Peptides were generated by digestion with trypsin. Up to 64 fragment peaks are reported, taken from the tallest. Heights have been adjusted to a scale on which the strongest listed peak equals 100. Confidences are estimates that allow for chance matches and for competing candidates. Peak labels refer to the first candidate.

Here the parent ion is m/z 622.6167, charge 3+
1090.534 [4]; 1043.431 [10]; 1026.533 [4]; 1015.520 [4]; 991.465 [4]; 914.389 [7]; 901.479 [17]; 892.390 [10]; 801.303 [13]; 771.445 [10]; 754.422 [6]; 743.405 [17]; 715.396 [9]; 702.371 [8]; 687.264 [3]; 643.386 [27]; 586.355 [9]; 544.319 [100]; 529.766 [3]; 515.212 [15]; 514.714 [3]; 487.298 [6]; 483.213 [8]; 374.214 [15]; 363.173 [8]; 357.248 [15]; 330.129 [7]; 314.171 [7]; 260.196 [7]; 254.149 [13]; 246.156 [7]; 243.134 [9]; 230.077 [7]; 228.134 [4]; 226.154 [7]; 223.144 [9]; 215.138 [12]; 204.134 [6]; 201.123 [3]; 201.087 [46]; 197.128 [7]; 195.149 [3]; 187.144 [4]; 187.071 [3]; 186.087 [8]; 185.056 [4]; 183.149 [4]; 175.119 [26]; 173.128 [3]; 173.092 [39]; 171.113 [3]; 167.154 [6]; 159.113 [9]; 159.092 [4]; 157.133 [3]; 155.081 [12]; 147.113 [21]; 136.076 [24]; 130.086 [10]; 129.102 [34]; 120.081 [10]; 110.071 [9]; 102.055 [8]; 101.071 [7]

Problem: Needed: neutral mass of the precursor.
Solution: (m/z − 1.00728) × 3 = 1864.828 Da.

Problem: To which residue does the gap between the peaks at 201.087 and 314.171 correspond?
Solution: The residue matching the gap of 113.084 is leucine or isoleucine (L/I), residue mass 113.084.

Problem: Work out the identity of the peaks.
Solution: y1 (175.119) | y2 (246.156) | y3 (374.214) | y4 (487.298) | y5 (544.319) | y6 (643.386) | y7 (771.445) | y10 (1090.534) | b2 (201.087) | b3 (314.171) | y7-NH3 (754.422) | y10-CH4SO (1026.533) | a2 (173.092) | immonium Q (101.071) | immonium E (102.055)

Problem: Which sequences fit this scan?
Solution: AEIEGEM[+15.9949]GDM[+15.9949]QVGLQAR
Assignment confidence: 0.99